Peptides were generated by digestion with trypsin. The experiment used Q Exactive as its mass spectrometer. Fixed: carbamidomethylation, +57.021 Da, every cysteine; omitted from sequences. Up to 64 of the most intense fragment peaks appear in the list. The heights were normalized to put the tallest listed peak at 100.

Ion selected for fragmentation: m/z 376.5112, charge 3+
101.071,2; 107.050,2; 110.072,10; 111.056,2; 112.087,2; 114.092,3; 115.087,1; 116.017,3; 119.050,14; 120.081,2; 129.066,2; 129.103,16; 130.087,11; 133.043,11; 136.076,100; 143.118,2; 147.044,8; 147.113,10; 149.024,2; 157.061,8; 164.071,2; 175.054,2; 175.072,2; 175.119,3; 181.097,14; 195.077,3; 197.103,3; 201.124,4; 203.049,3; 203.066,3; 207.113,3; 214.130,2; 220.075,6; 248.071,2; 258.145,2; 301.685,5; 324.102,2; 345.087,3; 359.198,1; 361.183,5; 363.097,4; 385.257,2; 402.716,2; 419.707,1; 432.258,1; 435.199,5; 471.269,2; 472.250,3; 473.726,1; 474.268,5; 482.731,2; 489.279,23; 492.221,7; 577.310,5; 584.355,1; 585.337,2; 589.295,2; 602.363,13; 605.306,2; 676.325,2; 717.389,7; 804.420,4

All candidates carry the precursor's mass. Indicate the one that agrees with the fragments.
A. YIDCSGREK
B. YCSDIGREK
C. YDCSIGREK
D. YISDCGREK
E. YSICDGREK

Choice B (YCSDIGREK).

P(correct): 0.99
Fragment matches: {"112.087": "imm. R-NH3", "129.103": "y1-H2O", "130.087": "y1-NH3", "133.043": "imm. C(cam)", "136.076": "imm. Y", "147.113": "y1", "175.072": "internal SD-CO", "203.066": "internal SD", "214.130": "internal GR", "220.075": "internal CS-CO", "248.071": "internal CS", "258.145": "y2-H2O", "301.685": "y5(2+)", "324.102": "b2", "345.087": "internal CSD-H2O", "359.198": "y6(2+)", "363.097": "internal CSD", "402.716": "y7(2+)", "432.258": "y3", "471.269": "y4-H2O", "472.250": "y4-NH3", "473.726": "y8-H2O(2+)", "482.731": "y8(2+)", "489.279": "y4", "584.355": "y5-H2O", "585.337": "y5-NH3", "602.363": "y5", "717.389": "y6", "804.420": "y7"}